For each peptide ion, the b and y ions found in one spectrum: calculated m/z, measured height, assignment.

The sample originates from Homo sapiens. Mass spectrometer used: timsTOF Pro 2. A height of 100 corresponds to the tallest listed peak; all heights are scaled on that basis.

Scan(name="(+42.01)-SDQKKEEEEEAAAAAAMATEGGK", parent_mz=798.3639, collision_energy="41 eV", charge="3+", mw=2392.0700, ions=[(444.209, 75, "b(7)^2"), (491.246, 27, "y(5)"), (501.230, 5, "b(4)"), (562.283, 23, "y(6)"), (637.773, 55, "b(10)^2"), (673.291, 75, "b(11)^2"), (693.324, 44, "y(7)"), (708.810, 37, "b(12)^2"), (744.328, 62, "b(13)^2"), (764.361, 53, "y(8)"), (779.847, 32, "b(14)^2"), (815.366, 15, "b(15)^2"), (835.398, 41, "y(9)"), (887.411, 44, "b(7)"), (906.435, 100, "y(10)"), (977.472, 72, "y(11)"), (1016.453, 25, "b(8)"), (1048.509, 15, "y(12)"), (1119.546, 38, "y(13)"), (1274.538, 43, "b(10)"), (1345.575, 57, "b(11)"), (1416.613, 26, "b(12)")])

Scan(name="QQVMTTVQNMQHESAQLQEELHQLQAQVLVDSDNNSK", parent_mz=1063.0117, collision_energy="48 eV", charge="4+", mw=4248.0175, ions=[(356.193, 56, "b(3)"), (462.231, 49, "y(4)"), (577.258, 33, "y(5)"), (664.290, 31, "y(6)"), (689.329, 35, "b(6)"), (709.350, 35, "y(13)^2"), (778.353, 46, "b(13)^2"), (779.317, 15, "y(7)"), (878.385, 45, "y(8)"), (898.450, 40, "y(16)^2"), (921.417, 87, "b(16)^2"), (991.469, 100, "y(9)"), (1019.514, 16, "y(18)^2"), (1090.537, 20, "y(10)"), (1218.596, 47, "y(11)"), (1289.633, 48, "y(12)"), (1530.776, 20, "y(14)")])

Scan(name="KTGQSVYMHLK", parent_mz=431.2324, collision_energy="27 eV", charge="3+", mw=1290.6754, ions=[(346.183, 47, "y(5)^2"), (397.256, 24, "y(3)"), (415.230, 20, "b(4)"), (502.262, 40, "b(5)"), (503.263, 22, "y(8)^2"), (528.296, 23, "y(4)"), (601.330, 21, "b(6)"), (691.360, 100, "y(5)"), (790.428, 14, "y(6)"), (877.460, 14, "y(7)")])

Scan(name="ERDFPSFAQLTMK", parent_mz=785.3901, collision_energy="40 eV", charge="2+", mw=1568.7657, ions=[(379.201, 67, "y(3)"), (401.178, 84, "b(3)"), (492.285, 100, "y(4)"), (691.381, 49, "y(6)"), (950.437, 70, "b(8)"), (1078.495, 36, "b(9)"), (1191.579, 52, "b(10)"), (1292.627, 18, "b(11)")])

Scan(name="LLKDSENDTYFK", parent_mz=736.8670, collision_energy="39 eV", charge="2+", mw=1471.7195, ions=[(673.319, 100, "y(5)"), (916.405, 61, "y(7)"), (1118.464, 56, "y(9)"), (1179.553, 12, "b(10)"), (1246.559, 73, "y(10)")])

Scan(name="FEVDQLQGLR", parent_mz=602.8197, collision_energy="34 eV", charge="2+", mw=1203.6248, ions=[(277.118, 98, "b(2)"), (345.224, 68, "y(3)"), (473.283, 98, "y(4)"), (491.214, 88, "b(4)"), (586.367, 70, "y(5)"), (619.272, 39, "b(5)"), (714.426, 100, "y(6)"), (829.453, 84, "y(7)"), (917.436, 46, "b(8)"), (928.521, 61, "y(8)"), (1030.520, 53, "b(9)"), (1057.564, 48, "y(9)")])

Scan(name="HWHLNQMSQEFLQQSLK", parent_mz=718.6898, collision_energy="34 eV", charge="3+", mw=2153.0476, ions=[(324.146, 100, "b(2)"), (358.719, 96, "y(6)^2"), (474.219, 87, "b(7)^2"), (560.803, 87, "y(9)^2"), (581.764, 51, "b(9)^2"), (603.346, 91, "y(5)"), (646.285, 76, "b(10)^2"), (669.840, 65, "y(11)^2"), (688.331, 35, "b(5)"), (790.891, 69, "y(13)^2"), (816.390, 69, "b(6)"), (863.499, 44, "y(7)"), (992.541, 86, "y(8)"), (1207.632, 55, "y(10)"), (1291.564, 56, "b(10)")])

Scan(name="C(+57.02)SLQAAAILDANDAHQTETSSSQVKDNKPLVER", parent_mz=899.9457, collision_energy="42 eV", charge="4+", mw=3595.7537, ions=[(361.154, 69, "b(3)"), (485.769, 79, "y(8)^2"), (489.213, 67, "b(4)"), (560.250, 59, "b(5)"), (631.287, 100, "b(6)"), (663.380, 10, "y(11)^2"), (702.324, 33, "b(7)"), (741.462, 89, "y(6)"), (776.365, 63, "b(15)^2"), (815.408, 79, "b(8)"), (855.505, 52, "y(7)"), (959.497, 97, "y(17)^2"), (970.532, 23, "y(8)"), (1023.527, 50, "y(18)^2"), (1098.627, 27, "y(9)")])

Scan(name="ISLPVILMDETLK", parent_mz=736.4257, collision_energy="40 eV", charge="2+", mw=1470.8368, ions=[(201.123, 5, "b(2)"), (314.207, 5, "b(3)"), (361.245, 11, "y(3)"), (411.260, 10, "b(4)"), (490.287, 22, "y(4)"), (510.329, 5, "b(5)"), (605.314, 2, "y(5)"), (623.413, 7, "b(6)"), (736.355, 30, "y(6)"), (736.497, 3, "b(7)"), (849.439, 100, "y(7)"), (867.537, 2, "b(8)"), (962.523, 45, "y(8)"), (1061.591, 27, "y(9)"), (1158.644, 57, "y(10)"), (1271.728, 5, "y(11)"), (1358.760, 5, "y(12)")])

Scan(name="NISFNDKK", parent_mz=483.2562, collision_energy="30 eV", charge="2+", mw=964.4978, ions=[(275.208, 36, "y(2)"), (315.166, 19, "b(3)"), (390.235, 15, "y(3)"), (504.278, 25, "y(4)"), (651.346, 14, "y(5)"), (738.378, 100, "y(6)"), (851.462, 15, "y(7)")])

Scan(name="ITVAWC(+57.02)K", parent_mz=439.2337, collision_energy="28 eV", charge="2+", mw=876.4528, ions=[(307.143, 94, "y(2)"), (493.223, 58, "y(3)"), (564.260, 60, "y(4)"), (663.328, 67, "y(5)"), (764.376, 100, "y(6)")])

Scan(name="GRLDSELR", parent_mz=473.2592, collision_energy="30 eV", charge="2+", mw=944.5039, ions=[(288.203, 19, "y(2)"), (327.214, 23, "b(3)"), (417.246, 17, "y(3)"), (442.241, 17, "b(4)"), (504.278, 22, "y(4)"), (529.273, 16, "b(5)"), (619.305, 100, "y(5)"), (658.315, 84, "b(6)"), (732.389, 20, "y(6)"), (771.400, 30, "b(7)")])

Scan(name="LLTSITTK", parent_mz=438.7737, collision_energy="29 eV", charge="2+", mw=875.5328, ions=[(349.208, 72, "y(3)"), (415.255, 50, "b(4)"), (462.292, 37, "y(4)"), (549.324, 92, "y(5)"), (650.372, 100, "y(6)"), (763.456, 40, "y(7)")])

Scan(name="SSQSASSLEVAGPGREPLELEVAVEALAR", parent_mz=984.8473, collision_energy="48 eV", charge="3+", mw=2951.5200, ions=[(390.162, 100, "b(4)"), (430.277, 30, "y(4)"), (461.199, 38, "b(5)"), (548.231, 41, "b(6)"), (559.320, 39, "y(5)"), (635.263, 24, "b(7)"), (658.388, 33, "y(6)"), (705.404, 46, "y(13)^2"), (729.425, 22, "y(7)"), (748.347, 33, "b(8)"), (828.494, 39, "y(8)"), (877.390, 26, "b(9)"), (925.013, 38, "y(17)^2"), (953.523, 53, "y(18)^2"), (957.536, 37, "y(9)"), (976.458, 34, "b(10)"), (989.042, 46, "y(19)^2"), (1038.576, 96, "y(20)^2"), (1070.620, 12, "y(10)"), (1103.097, 39, "y(21)^2"), (1159.639, 49, "y(22)^2"), (1199.663, 19, "y(11)"), (1203.155, 33, "y(23)^2"), (1246.671, 46, "y(24)^2"), (1282.190, 32, "y(25)^2"), (1325.706, 39, "y(26)^2")])